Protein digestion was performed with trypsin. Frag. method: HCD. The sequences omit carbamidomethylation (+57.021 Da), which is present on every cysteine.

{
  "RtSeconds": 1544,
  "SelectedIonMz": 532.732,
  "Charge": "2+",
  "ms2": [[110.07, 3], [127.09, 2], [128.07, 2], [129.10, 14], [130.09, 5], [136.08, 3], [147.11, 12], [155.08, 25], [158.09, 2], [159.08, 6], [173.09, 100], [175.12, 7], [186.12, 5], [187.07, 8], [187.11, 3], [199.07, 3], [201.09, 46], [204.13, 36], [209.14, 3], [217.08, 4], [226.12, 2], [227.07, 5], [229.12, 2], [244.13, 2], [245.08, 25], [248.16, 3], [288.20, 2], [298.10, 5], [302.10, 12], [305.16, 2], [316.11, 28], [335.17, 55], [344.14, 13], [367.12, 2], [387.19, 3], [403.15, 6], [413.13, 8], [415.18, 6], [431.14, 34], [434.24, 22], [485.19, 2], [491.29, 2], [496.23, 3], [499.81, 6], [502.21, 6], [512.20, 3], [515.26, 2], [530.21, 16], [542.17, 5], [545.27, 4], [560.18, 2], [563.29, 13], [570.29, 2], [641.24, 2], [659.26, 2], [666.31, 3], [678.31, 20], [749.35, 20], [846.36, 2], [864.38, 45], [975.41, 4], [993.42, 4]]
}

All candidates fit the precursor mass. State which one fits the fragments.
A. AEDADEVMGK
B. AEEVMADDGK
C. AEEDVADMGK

A.

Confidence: near certain, 99%
Marked peaks:
y1-18: 129.10
y1-17: 130.09
y1: 147.11
internal DA-28: 159.08
a2: 173.09
y2-18: 186.12
internal DA: 187.07
y2-17: 187.11
b2: 201.09
y2: 204.13
internal ED-28: 217.08
internal ED-18: 227.07
internal EV: 229.12
internal ED: 245.08
b3-18: 298.10
internal DAD: 302.10
b3: 316.11
y3: 335.17
internal DEV: 344.14
internal ADEV: 415.18
internal EDAD: 431.14
y4: 434.24
y5-18: 545.27
y5: 563.29
y6: 678.31
y7: 749.35
y8-18: 846.36
y8: 864.38
y9-18: 975.41
y9: 993.42